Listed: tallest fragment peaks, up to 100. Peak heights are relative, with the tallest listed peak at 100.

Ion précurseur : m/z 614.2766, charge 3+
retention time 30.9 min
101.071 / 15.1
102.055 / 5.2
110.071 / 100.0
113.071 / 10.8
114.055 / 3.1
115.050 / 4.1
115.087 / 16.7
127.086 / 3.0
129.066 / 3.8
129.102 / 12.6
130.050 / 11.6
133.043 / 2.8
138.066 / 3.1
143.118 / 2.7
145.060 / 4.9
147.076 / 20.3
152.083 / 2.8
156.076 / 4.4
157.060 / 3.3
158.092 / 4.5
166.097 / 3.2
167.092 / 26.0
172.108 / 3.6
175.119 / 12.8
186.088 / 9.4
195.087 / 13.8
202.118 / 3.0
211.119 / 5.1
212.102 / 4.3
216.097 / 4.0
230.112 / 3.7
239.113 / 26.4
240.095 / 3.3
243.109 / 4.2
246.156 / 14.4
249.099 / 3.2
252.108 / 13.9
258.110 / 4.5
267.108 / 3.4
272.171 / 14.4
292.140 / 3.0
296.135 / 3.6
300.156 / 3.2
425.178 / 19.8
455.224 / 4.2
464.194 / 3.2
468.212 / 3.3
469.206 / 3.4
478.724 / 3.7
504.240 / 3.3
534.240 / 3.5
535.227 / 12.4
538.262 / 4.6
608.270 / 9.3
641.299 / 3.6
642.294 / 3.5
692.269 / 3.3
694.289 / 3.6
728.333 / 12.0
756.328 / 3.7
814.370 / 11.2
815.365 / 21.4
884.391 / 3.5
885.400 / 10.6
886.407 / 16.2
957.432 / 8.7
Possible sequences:
#1 HTQTSSGGQAASSHEQ(deam)AR: 98%
Molecular formula: C71H113N27O31
Monoisotopic mass: 1839.8096 Da
Mass error: -0.9 ppm
Explained intensity: 53%
Bond coverage: 11 of 17
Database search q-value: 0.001
From protein: Filaggrin (FLG, P20930)
Species: Homo sapiens
Observed mass: 1839.808 Da
Residues the ladder does not order: H1-T2, Q3-S6, E15-Q16
Peak assignments:
175.119	y1
246.156	y2
504.240	y4
641.299	y5
728.333	y6
815.365	y7
886.407	y8
957.432	y9
239.113	b2
642.294	b6
756.328	b8
884.391	b9
158.092	y1-NH3
534.240	y10-H2O^2
469.206	b10-H2O^2
211.119	a2
608.270	p-H2O^3
115.050	internal-GG
145.060	internal-SG
186.088	internal-GQ
202.118	internal-TQ-CO
212.102	internal-TQ-H2O
230.112	internal-TQ
243.109	internal-GGQ
249.099	internal-HE-H2O
267.108	internal-HE
101.071	imm Q
102.055	imm E
110.071	imm H

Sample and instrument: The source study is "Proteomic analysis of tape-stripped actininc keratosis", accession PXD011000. The sample was obtained from Homo sapiens. The study evaluates tape stripping of the stratum corneum as a non-invasive way to profile the skin proteome in actinic keratosis. Tape strips from lesional and normal skin of five patients were analysed by label-free LC-MS/MS, each in two technical replicate injections. The sample: material: skin stratum corneum (tape strip); clinical group: actinic keratosis lesion. Proteolysis was carried out with trypsin. Which instrument and fragmentation? Q Exactive and HCD.